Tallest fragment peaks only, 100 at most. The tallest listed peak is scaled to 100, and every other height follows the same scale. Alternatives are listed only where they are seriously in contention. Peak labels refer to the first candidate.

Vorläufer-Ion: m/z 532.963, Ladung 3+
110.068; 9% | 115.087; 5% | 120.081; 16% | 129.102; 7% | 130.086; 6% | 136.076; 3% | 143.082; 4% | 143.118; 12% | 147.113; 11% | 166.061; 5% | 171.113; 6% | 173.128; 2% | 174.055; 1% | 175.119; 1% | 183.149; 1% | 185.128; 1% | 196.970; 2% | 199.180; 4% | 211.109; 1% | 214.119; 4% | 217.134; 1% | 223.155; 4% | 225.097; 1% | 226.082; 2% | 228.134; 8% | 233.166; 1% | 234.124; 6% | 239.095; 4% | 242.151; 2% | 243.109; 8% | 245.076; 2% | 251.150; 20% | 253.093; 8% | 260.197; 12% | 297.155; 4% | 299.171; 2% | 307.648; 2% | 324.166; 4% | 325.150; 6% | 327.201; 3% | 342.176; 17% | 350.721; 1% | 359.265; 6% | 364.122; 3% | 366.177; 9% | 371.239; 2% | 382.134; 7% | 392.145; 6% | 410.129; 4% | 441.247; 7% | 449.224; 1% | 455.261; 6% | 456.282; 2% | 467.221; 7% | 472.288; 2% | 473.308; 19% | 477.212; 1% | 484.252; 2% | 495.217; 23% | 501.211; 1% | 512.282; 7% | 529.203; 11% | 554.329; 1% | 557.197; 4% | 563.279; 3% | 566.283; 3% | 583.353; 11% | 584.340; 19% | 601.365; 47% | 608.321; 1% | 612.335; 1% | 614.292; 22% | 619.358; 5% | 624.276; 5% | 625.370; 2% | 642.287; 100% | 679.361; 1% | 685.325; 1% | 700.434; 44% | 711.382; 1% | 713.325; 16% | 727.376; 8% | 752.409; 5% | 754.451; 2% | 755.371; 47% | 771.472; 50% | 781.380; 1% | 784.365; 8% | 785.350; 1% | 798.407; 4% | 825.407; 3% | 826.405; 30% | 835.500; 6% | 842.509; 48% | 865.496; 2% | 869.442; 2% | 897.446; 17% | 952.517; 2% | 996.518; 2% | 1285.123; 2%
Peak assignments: int(AA-28) 115.09 | imm F 120.08 | y1-18 129.10 | y1-17 130.09 | int(AA) 143.08 | int(AV-28) 143.12 | y1 147.11 | int(AV) 171.11 | int(IA) 185.13 | int(NV) 214.12 | a2 223.16 | int(HD-28) 225.10 | int(VQ) 228.13 | int(AAV) 242.15 | int(QN) 243.11 | int(DE) 245.08 | b2 251.15 | int(HD) 253.09 | y2 260.20 | int(AVQ) 299.17 | int(NVL) 327.20 | int(VQN) 342.18 | y6^2 350.72 | y3 359.27 | int(HDE-18) 364.12 | b3 366.18 | int(HDE) 382.13 | int(DEF) 392.15 | int(VQNV) 441.25 | b8^2 449.22 | int(QNVL) 455.26 | y4-17 456.28 | a4 467.22 | y4 473.31 | b4-18 477.21 | b4 495.22 | int(HDEF) 529.20 | y5-17 584.34 | y5 601.37 | a5 614.29 | b5-18 624.28 | b5 642.29 | y6 700.43 | a6 727.38 | y7-17 754.45 | b6 755.37 | y7 771.47 | b7 826.41 | y8 842.51 | b8 897.45 | b9 996.52
Top candidate: IHDEFIAAVQNVLK (confidence 0.99)
Monoisotopic mass: 1595.8671 Da
Bond coverage: 12 of 13

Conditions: Species of origin: Sordaria macrospora. Recorded for this sample: strain: R19027 (wild type); genotype: wild type; genome: PRJNA391581; material: mycelium; time: 7 days; medium: BMM liquid medium; method: trypsin digestion, pH 8. Proteins were cut into peptides with trypsin.